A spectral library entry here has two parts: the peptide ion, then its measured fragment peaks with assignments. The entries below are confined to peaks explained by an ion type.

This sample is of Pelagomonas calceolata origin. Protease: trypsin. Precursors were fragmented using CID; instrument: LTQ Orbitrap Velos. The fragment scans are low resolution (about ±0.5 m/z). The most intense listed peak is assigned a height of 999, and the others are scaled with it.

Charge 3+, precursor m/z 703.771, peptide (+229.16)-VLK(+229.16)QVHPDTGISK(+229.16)
329.23;43 = b1
376.30;55 = y1
400.33;47 = b3^2+
442.31;29 = b2
463.33;215 = y2
464.47;427 = b4^2+
473.54;136 = y7^2+
513.99;598 = b5^2+
533.52;100 = y8-18^2+
542.44;33 = y8^2+
576.40;50 = y3
582.46;999 = b6^2+
631.14;30 = b7^2+
633.45;124 = y4
634.47;34 = y4 13C
734.49;343 = y5
735.47;116 = y5 13C
767.47;52 = b10^2+
799.66;28 = b3
824.46;84 = b11^2+
834.49;42 = y11^2+
849.50;102 = y6
850.49;27 = y6 13C
858.55;27 = b12-18^2+
927.68;78 = b4
946.58;663 = y7
947.54;280 = y7 13C
1026.71;114 = b5
1027.71;61 = b5 13C
1083.64;56 = y8
1163.78;90 = b6
1164.80;54 = b6 13C
Certainty: confident

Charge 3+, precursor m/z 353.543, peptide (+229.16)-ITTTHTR
110.05;163 = immonium H
158.13;46 = y1-17
175.12;121 = y1
207.13;485 = y3^2+
248.81;172 = y4-18^2+
257.85;274 = y4^2+
276.19;688 = y2
392.34;68 = b5^2+
395.27;229 = y3-18
413.25;999 = y3
414.25;225 = y3 13C
426.27;185 = b2-18
427.37;49 = b2-18 13C
444.38;324 = b2
445.36;71 = b2 13C
496.34;111 = y4-18
514.35;240 = y4
515.33;70 = y4 13C
527.39;300 = b3-18
528.37;67 = b3-18 13C
545.41;317 = b3
546.38;88 = b3 13C
628.43;114 = b4-18
646.46;176 = b4
647.50;44 = b4 13C
Certainty: confident

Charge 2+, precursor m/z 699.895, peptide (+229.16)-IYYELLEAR
246.09;825 = y2
315.19;296 = a1
343.21;474 = b1
478.34;72 = a2
506.32;342 = b2
507.47;70 = b2 13C
601.40;683 = y5
602.38;168 = y5 13C
641.45;110 = a3
669.42;323 = b3
670.38;118 = b3 13C
730.45;195 = y6
770.48;108 = a4
798.50;984 = b4
799.48;295 = b4 13C
893.56;392 = y7
894.56;156 = y7 13C
911.60;799 = b5
912.61;325 = b5 13C
1024.67;499 = b6
1025.66;196 = b6 13C
1056.62;931 = y8
1057.62;563 = y8 13C
1153.73;999 = b7
1154.72;570 = b7 13C
1224.76;154 = b8
1225.70;108 = b8 13C
Certainty: confident

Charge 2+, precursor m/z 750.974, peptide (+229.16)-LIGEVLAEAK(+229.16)
343.25;184 = b1
376.27;312 = y1
447.26;238 = y2
456.24;133 = b2
576.46;127 = y3
614.42;103 = a4
642.42;999 = b4
643.40;177 = b4 13C
647.51;285 = y4
723.46;237 = b5-18
760.52;157 = y5
854.48;261 = b6
855.66;129 = b6 13C
859.57;189 = y6
860.64;109 = y6 13C
925.75;126 = b7
1045.68;195 = y8
1046.70;139 = y8 13C
1054.75;113 = b8
1158.73;138 = y9
Certainty: confident

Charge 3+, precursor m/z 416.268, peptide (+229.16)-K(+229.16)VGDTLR
175.09;228 = y1
294.23;115 = b1^2+
389.23;481 = y3
390.22;95 = y3 13C
429.79;999 = b4^2+
471.51;100 = b5-18^2+
480.27;461 = b5^2+
536.96;368 = b6^2+
561.25;52 = y5
660.39;53 = y6
Certainty: confident

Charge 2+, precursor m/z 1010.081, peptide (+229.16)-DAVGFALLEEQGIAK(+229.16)
345.11;466 = b1
376.21;411 = y1
388.20;188 = a2
416.19;447 = b2
447.23;546 = y2
515.25;498 = b3
572.28;536 = b4
691.40;344 = a5
719.38;668 = b5
720.34;188 = b5 13C
728.49;293 = y5-17
745.58;346 = y5
790.49;862 = b6
791.55;304 = b6 13C
874.53;546 = y6
903.56;999 = b7
904.62;291 = b7 13C
1016.64;243 = b8
1116.71;681 = y8
1117.71;365 = y8 13C
1145.65;520 = b9
1146.83;252 = b9 13C
1229.79;562 = y9
1230.73;286 = y9 13C
1274.75;411 = b10
1275.75;175 = b10 13C
1300.78;488 = y10
1301.86;277 = y10 13C
1402.80;189 = b11
1459.82;189 = b12
1504.82;623 = y12
1505.90;439 = y12 13C
1572.84;340 = b13
1573.95;165 = b13 13C
1603.93;167 = y13
1643.90;164 = b14
1644.94;198 = b14 13C
1674.99;268 = y14
1675.95;171 = y14 13C
Certainty: confident